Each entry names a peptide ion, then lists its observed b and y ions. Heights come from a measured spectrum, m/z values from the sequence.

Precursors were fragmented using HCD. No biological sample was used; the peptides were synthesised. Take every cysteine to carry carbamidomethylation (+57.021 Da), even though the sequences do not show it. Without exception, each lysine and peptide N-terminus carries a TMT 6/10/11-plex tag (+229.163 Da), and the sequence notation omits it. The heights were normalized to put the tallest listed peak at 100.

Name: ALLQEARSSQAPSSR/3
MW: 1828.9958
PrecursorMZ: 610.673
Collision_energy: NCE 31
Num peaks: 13
175.119 12 y1
414.291 6 b2
446.236 12 y4
506.311 12 b7 2+
523.771 100 y10 2+
527.375 12 b3
655.434 6 b4
657.372 12 b10 2+
692.891 29 b11 2+
765.405 6 y14 2+
784.477 41 b5
819.396 12 y8
828.449 18 b14 2+

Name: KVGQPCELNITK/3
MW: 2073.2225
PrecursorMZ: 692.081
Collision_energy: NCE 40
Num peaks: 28
294.218 18 b1 2+
343.752 12 b2 2+
372.263 35 b3 2+
376.276 54 y1
436.292 87 b4 2+
477.323 100 y2
484.818 8 b5 2+
564.834 38 b6 2+
587.428 31 b1
590.407 32 y3
602.334 1 y8 2+
629.355 63 b7 2+
685.897 15 b8 2+
686.497 7 b2
704.450 38 y4
742.918 18 b9 2+
743.518 12 b3
799.460 2 b10 2+
817.534 17 y5
871.577 33 b4
946.577 9 y6
1106.608 5 y7
1128.660 2 b6
1203.661 11 y8
1257.703 4 b7
1370.787 1 b8
1388.740 1 y10
1484.830 2 b9

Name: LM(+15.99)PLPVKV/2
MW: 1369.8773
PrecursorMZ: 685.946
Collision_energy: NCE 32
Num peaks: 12
343.254 80 b1
475.344 19 y2
490.290 71 b2
514.822 6 y7 2+
587.342 3 b3
627.406 40 b7 2+
671.465 100 y4
700.427 28 b4
784.549 5 y5
881.602 100 y6
896.548 7 b6
1028.638 19 y7

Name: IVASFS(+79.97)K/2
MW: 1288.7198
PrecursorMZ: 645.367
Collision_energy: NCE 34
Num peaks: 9
343.254 100 b1
376.276 56 y1
442.323 55 b2
513.360 35 b3
543.274 2 y2
600.392 26 b4
747.460 7 b5
777.375 2 y4
947.480 3 y6

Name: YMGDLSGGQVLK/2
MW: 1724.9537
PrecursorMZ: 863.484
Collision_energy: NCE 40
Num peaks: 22
376.276 74 y1
393.234 54 b1
489.360 40 y2
524.274 20 b2
581.295 13 b3
588.428 16 y3
696.322 100 b4
716.487 4 y4
773.508 7 y5
809.406 16 b5
830.530 12 y6
896.439 14 b6
917.562 11 y7
953.460 7 b7
1010.481 15 b8
1030.646 9 y8
1138.540 23 b9
1145.673 1 y9
1202.694 5 y10
1237.608 7 b10
1333.735 4 y11
1350.693 2 b11